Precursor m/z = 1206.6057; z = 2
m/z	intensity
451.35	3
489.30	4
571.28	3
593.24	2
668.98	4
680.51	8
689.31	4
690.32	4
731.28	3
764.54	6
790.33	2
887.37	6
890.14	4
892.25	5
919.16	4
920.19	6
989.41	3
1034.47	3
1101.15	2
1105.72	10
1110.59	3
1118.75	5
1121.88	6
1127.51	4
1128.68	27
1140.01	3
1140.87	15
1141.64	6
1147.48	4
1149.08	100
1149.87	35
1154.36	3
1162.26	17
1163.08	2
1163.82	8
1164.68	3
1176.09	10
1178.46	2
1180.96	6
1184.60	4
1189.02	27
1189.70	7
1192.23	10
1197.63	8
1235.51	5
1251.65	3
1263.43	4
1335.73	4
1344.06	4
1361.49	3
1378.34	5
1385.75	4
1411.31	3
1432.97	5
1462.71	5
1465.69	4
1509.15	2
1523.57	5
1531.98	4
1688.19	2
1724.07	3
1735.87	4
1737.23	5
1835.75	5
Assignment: DRYGGQPLFSEKFPTLWSGAR
Match probability: 99%
Mods: none
Theoretical neutral mass: 2411.2022 Da
Intensity explained: 31%
Backbone bonds with an ion: 6 of 20
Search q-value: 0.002
Observed mass: 2411.197 Da
Order taken from the database: R2-Y3, G4-Q6, P7-E11, K12-P14, L16-R21
Fragment matches:
680.51,y_12-H2O²⁺ or b_12-H2O²⁺
689.31,y_6
790.33,y_7
989.41,y_18²⁺
1149.08,y_20²⁺
1162.26,y_10
1163.08,y_10 isotope
1197.63,p-H2O²⁺
1735.87,y_15

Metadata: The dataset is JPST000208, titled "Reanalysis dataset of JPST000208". The biological source of the sample is Homo sapiens. The sample: material: cultured cells; health: colorectal cancer; mixed cell lines: SW480 (non-metastatic) and SW620 (metastatic). The protease here was trypsin. The instrument was LTQ Orbitrap Velos. Expect fragment mass errors of up to 0.5 m/z.